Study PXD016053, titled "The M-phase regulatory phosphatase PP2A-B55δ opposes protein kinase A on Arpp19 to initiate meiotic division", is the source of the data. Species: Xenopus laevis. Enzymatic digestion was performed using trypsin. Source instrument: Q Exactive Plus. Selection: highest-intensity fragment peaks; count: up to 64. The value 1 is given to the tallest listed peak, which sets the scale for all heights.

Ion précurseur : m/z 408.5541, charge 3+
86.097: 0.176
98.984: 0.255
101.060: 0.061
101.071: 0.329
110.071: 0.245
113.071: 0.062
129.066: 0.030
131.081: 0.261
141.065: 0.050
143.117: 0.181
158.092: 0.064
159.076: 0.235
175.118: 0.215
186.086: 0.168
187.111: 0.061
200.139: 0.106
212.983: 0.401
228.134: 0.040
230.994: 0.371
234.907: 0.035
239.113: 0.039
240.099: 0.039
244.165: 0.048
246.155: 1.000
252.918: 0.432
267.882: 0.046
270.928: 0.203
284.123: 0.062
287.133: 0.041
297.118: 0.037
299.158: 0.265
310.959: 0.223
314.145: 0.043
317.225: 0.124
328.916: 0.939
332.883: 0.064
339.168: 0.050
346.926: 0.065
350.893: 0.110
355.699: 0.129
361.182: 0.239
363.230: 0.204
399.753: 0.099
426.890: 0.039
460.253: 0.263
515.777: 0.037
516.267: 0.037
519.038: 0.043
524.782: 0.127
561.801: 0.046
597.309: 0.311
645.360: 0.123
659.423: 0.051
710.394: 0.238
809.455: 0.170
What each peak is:
y(1) +R	175.118
y(2) +A	246.155
y(3) +D	361.182
y(4) +V	460.253
y(5) +H	597.309
y(5)²⁺	299.158
y(6) +L	710.394
y(6)²⁺	355.699
y(7) +V	809.455
y(10)²⁺ +GQQ	561.801
b(2) +TG	159.076
b(3) +Q	287.133
y(1)-NH3	158.092
y(9)-NH3²⁺	524.782
b(2)-H2O	141.065
b(10)-H2O²⁺	516.267
a(2)	131.081
internal GQ	186.086
internal QV-CO	200.139
internal QV	228.134
internal GQQ	314.145
immonium L/I	86.097
immonium Q	101.071
immonium H	110.071
First choice: TGQQVLHVDAR, probability 0.99
Mods: none
Explained intensity: 51%
Protein match: Rab proteins geranylgeranyltransferase component A (chm.L, Q6P7I1)
Location: 30-40
Observed mass: 1222.640 Da
Residues whose order the peaks leave open: none